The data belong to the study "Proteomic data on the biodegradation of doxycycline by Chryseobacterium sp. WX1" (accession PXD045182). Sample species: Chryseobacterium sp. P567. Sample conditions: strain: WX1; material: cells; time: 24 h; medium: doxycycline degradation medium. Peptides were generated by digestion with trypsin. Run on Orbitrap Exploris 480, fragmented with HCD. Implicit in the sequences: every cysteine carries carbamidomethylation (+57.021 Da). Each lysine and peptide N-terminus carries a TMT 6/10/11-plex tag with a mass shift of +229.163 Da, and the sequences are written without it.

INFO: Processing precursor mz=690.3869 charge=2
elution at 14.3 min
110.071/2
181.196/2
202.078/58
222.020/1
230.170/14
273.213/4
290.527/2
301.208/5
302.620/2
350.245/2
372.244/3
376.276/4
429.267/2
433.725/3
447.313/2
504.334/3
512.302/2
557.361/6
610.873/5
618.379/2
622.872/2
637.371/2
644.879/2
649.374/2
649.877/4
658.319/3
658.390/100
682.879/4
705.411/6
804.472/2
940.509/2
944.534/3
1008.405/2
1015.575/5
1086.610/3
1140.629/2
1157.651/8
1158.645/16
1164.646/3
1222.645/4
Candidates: {"AAGM(ox)VSNGAK": "90%"}
Mods: oxidation on M4
Theoretical neutral mass: 1378.7644 Da
Error: -3.8 ppm
Explained intensity: 54%
Cleavages seen: 9 of 9
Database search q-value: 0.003
Protein: Peptidase (EU348_12010, A0A411DNG6)
Location: 27-36
Order taken from the database: none
Peak labels: precursor-CH4SO^2 658.39; tag ion 230.17; y5 705.41; b1 301.21; y9-CH4SO 1015.58; a1 273.21; y1 376.28; y8-CH4SO 944.53; y3 504.33; b2 372.24; y4 618.38; b9-CH4SO 940.51; b3 429.27; b4-CH4SO 512.30; y2 447.31; y6 804.47